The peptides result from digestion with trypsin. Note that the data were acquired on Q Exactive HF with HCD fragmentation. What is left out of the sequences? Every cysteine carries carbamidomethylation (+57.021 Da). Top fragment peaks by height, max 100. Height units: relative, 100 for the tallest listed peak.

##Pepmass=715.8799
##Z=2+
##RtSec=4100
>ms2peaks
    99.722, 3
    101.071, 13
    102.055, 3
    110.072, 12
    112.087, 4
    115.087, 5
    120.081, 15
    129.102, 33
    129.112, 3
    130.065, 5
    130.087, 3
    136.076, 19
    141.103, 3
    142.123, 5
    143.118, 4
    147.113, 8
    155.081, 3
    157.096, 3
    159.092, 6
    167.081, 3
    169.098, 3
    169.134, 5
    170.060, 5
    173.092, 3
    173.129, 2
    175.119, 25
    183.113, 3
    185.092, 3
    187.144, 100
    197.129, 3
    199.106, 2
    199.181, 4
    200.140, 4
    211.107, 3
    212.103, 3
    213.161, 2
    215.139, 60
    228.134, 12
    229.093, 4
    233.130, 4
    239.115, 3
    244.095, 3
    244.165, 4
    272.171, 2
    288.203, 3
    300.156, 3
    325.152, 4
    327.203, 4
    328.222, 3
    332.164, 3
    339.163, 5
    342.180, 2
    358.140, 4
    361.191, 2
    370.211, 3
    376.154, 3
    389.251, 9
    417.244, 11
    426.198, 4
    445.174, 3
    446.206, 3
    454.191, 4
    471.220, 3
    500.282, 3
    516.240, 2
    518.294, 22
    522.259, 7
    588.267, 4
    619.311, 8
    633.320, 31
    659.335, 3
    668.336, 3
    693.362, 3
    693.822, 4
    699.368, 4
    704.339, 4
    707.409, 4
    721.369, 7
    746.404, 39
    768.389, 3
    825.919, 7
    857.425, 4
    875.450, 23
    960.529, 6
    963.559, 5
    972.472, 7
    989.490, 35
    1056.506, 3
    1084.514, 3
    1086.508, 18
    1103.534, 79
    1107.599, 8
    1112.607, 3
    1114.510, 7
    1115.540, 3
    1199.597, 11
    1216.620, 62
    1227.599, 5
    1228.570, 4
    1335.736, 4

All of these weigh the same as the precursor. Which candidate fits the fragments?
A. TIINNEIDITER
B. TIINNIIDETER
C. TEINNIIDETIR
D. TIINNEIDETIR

Option: D; peptide: TIINNEIDETIR. Matches (b and y ions) = 10 for A, 7 for B, 6 for C and 12 for D.

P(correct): 0.99
Fragment annotation:
m/z 102.055: imm(E)
m/z 112.087: imm(R-NH3)
m/z 129.112: imm(R)
m/z 175.119: y1
m/z 187.144: a2
m/z 197.129: b2-H2O
m/z 200.140: internal-IN-CO
m/z 215.139: b2
m/z 228.134: internal-IN
m/z 229.093: internal-NN
m/z 244.095: internal-NE
m/z 288.203: y2
m/z 328.222: b3
m/z 342.180: internal-INN
m/z 389.251: y3
m/z 471.220: internal-INNE
m/z 500.282: y4-H2O
m/z 518.294: y4
m/z 633.320: y5
m/z 746.404: y6
m/z 875.450: y7
m/z 972.472: y8-NH3
m/z 989.490: y8
m/z 1086.508: y9-NH3
m/z 1103.534: y9
m/z 1199.597: y10-NH3
m/z 1216.620: y10